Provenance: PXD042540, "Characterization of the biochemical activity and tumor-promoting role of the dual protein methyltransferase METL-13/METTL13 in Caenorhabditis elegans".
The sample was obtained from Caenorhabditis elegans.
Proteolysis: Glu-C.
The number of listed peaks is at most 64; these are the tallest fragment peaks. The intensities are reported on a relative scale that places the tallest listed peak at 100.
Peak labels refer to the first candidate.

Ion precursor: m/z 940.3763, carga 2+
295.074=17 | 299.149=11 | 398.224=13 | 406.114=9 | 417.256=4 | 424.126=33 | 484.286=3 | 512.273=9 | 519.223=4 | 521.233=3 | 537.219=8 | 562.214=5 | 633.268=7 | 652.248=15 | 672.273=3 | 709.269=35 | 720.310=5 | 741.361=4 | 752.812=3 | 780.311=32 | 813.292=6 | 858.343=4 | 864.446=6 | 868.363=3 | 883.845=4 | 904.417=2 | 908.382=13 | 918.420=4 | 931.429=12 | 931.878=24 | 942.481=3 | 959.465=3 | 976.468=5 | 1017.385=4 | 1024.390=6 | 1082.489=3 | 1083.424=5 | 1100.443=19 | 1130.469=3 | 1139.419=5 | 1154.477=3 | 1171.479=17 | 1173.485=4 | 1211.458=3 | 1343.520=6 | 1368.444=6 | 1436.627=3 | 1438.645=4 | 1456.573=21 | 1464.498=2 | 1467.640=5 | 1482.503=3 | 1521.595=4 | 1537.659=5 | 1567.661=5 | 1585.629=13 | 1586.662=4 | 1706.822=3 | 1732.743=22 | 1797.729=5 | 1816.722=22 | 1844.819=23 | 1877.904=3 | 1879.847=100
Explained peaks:
* 537.219 = y4
* 652.248 = y5
* 709.269 = y6
* 780.311 = y7
* 1024.390 = y9
* 1139.419 = y10
* 1482.503 = y13
* 512.273 = b5
* 741.361 = b7
* 1100.443 = b10
* 1171.479 = b11
* 1343.520 = b13
* 1464.498 = y13-18
* 1083.424 = b10-17
* 1154.477 = b11-17
* 1211.458 = b12-17
* 1567.661 = b15-18
* 484.286 = a5
* 908.382 = p-64^2
* 931.878 = p-17^2
Rank 1: ANLVNNDDDEAGDIEM[+15.9949]E
Estimated probability: 0.99
PTMs: oxidation on M16; Elemental formula: C73H114N20O36S; Mass error: -2.4 ppm; Residues whose order the peaks leave open: A1-V4, N6-D7, D9-E10, I14-E17